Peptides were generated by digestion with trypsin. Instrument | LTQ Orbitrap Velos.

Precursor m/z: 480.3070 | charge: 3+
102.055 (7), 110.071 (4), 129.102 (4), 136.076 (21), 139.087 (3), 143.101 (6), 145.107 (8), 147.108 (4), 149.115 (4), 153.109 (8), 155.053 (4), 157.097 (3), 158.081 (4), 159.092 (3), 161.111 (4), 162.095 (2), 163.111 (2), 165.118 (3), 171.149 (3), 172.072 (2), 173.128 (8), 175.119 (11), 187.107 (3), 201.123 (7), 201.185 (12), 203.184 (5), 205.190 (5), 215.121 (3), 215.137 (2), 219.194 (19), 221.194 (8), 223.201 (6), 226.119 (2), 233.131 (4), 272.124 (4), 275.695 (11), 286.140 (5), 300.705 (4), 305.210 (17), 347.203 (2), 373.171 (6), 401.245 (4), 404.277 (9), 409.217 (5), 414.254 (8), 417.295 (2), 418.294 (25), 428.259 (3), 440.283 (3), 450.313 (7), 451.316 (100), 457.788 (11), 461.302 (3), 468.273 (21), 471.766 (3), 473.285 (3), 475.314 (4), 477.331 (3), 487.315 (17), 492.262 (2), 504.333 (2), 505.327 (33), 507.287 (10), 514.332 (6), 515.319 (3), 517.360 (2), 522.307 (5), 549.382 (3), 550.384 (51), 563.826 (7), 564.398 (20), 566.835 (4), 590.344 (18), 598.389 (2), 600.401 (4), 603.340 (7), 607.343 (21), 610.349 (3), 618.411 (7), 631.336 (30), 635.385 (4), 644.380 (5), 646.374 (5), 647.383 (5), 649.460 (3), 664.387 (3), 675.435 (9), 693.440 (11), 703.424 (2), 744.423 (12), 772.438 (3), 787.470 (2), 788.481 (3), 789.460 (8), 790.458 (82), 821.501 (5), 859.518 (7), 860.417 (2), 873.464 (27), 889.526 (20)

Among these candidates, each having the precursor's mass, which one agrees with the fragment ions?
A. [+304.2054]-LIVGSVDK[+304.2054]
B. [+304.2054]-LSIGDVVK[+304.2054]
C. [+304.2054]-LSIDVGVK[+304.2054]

Answer: B
Count of matched b and y ions: 2 for A, 10 for B and 8 for C.

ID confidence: 0.99
Ion assignments: 272.124 = internal-GDV, 275.695 = y2++, 286.140 = internal-IGD, 305.210 = intact tag, 373.171 = internal-SIGD, 418.294 = b1, 451.316 = y1, 477.331 = a2, 487.315 = b2-H2O, 505.327 = b2, 550.384 = y2, 600.401 = b3-H2O, 618.411 = b3, 675.435 = b4, 790.458 = b5, 821.501 = y5, 889.526 = b6